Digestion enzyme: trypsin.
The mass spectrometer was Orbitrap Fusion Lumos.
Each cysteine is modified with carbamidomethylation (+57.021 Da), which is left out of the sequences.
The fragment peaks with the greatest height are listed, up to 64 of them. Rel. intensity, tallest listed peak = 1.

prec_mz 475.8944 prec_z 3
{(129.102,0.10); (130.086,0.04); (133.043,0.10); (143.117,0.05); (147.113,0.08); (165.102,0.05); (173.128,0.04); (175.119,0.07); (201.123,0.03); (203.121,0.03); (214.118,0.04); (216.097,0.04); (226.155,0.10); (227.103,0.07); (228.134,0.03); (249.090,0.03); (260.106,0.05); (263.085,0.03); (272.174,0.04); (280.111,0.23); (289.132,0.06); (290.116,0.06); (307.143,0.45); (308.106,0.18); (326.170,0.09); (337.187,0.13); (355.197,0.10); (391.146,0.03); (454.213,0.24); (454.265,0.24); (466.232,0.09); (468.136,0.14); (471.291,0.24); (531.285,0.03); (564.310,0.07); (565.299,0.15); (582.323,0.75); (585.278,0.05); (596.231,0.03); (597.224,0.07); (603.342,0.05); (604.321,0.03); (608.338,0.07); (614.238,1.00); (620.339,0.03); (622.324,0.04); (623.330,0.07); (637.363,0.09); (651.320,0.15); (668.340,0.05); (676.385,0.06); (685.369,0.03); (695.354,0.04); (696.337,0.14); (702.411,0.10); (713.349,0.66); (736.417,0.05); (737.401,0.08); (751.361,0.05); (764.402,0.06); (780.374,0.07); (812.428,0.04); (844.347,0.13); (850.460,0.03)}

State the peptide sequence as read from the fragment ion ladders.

The precursor has m/z 475.8944 and charge 3+, which gives a neutral mass of 1424.661 Da.

The y ladder begins at 19.018 (water plus a proton) and is read from the C-terminus:
y1 147.113: +128.095 = K
y2 307.143: +160.030 = C(+57.02)
y3 454.213: +147.070 = F
y4 614.238: +160.025 = C(+57.02)
y6 844.347: +230.109 = possibly E + T, or M + V
From the final y ion to the whole peptide (MH+): 581.32 = a gap (residues unknown)

b ladder (N-terminus first), start = proton (1.007):
b2 226.155: +225.148 = possibly K + P
b3 355.197: +129.042 = E
b4 454.265: +99.068 = V
b5 582.323: +128.058 = Q
b7 812.428: +230.105 = possibly E + T, or M + V

Sequence with mass gaps: <225.148>EVQ<230.105>CFCK.

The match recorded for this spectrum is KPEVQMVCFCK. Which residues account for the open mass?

Gap 225.148 -> KP (225.148)
Gap 230.105 -> MV (230.109)
The peptide's calculated mass is 1424.661 Da.

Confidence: high, 99%
Assigned peaks: y1-H2O at 129.10; y1-NH3 at 130.09; imm C(cam) at 133.04; y1 at 147.11; b2 at 226.16; int PE at 227.10; int VQ at 228.13; int QM at 260.11; int CF-CO at 280.11; y2-H2O at 289.13; y2-NH3 at 290.12; y2 at 307.14; int CF at 308.11; int PEV at 326.17; b3-H2O at 337.19; b3 at 355.20; int MVC at 391.15; y3 at 454.21; b4 at 454.27; int CFC at 468.14; b5-H2O at 564.31; b5-NH3 at 565.30; b5 at 582.32; y4-H2O at 596.23; y4 at 614.24; b6-H2O at 695.35; b6-NH3 at 696.34; b7 at 812.43; y6 at 844.35